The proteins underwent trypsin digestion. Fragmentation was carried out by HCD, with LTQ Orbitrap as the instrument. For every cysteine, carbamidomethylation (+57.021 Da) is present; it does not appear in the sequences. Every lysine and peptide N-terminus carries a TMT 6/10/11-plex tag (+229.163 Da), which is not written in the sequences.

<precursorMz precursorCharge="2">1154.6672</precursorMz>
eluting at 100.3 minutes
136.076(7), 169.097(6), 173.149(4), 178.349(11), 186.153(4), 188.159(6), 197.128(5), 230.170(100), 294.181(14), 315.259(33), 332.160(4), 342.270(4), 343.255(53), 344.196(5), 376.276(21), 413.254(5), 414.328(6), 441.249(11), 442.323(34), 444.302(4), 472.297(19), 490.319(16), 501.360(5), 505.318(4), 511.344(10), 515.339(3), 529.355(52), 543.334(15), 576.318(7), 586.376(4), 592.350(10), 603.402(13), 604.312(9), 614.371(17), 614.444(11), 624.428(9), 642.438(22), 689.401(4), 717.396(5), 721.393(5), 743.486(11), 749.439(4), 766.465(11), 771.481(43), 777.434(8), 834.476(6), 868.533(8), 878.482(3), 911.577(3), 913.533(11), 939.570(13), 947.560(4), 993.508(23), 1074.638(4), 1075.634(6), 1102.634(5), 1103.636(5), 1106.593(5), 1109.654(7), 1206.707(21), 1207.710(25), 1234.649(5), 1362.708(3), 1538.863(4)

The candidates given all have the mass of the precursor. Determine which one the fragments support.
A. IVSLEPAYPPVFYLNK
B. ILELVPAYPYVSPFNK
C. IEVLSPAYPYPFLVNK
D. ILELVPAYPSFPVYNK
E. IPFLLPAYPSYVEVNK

A, i.e. IVSLEPAYPPVFYLNK.

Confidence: very strong, 99%
Assigned peaks: 376.276 y1, 490.319 y2, 603.402 y3, 766.465 y4, 913.533 y5, 1109.654 y7, 1206.707 y8, 343.255 b1, 442.323 b2, 529.355 b3, 642.438 b4, 771.481 b5, 868.533 b6, 939.570 b7, 1102.634 b8, 586.376 y3-NH3, 749.439 y4-NH3, 511.344 b3-H2O, 624.428 b4-H2O, 315.259 a1, 414.328 a2, 501.360 a3, 614.444 a4, 743.486 a5, 911.577 a7, 1074.638 a8, 169.097 int PA, 197.128 int PV, 294.181 int PPV, 332.160 int PAY, 344.196 int PVF, 441.249 int PPVF, 604.312 int PPVFY, 717.396 int PPVFYL, 136.076 imm(Y), 230.170 tag ion, 1103.636 b8+i, 1207.710 y8+i